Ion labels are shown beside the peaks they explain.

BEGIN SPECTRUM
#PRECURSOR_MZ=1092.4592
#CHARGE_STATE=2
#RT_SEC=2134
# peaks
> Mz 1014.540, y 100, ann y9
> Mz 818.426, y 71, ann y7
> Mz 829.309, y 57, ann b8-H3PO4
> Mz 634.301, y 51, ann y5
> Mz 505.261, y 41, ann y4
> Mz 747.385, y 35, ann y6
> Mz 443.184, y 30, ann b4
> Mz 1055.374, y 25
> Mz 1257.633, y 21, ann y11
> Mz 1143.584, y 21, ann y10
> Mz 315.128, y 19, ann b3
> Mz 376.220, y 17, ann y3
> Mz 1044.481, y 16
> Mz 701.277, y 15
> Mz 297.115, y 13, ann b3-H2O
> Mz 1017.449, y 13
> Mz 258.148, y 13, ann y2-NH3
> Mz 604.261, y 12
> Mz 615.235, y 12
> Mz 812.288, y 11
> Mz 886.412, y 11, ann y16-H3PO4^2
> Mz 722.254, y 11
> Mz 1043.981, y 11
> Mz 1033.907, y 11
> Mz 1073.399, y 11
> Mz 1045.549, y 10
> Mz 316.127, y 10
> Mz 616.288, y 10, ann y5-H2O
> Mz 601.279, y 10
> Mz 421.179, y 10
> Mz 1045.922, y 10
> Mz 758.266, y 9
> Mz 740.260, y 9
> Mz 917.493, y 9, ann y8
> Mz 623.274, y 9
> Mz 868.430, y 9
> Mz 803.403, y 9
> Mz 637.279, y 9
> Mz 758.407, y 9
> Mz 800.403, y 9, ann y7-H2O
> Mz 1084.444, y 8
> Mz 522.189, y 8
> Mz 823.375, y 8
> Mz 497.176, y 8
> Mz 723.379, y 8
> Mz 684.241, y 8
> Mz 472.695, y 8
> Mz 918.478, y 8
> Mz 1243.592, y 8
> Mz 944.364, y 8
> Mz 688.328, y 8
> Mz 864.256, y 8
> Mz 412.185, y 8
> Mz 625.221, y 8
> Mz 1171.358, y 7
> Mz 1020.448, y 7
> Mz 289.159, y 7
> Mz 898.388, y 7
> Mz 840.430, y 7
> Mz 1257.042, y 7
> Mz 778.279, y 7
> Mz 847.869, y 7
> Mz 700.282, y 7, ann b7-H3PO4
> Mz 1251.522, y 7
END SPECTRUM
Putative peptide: GEQQGS(+79.97)MENEPVALEETQK
Chance of being right: 99%
Modifications: phosphorylation on S6
Molecular formula: C85H139N24O39PS
Mass error: -2.3 ppm
Intensity explained: 55%
Bond coverage: 11 of 18
Species: Homo sapiens
Order not fixed by the main ion series: G1-Q3, G5-E8, T17-K19

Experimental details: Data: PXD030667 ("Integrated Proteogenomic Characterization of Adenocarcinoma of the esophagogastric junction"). The sample originates from Homo sapiens. The digesting enzyme was trypsin. Acquisition instrument: autoflex.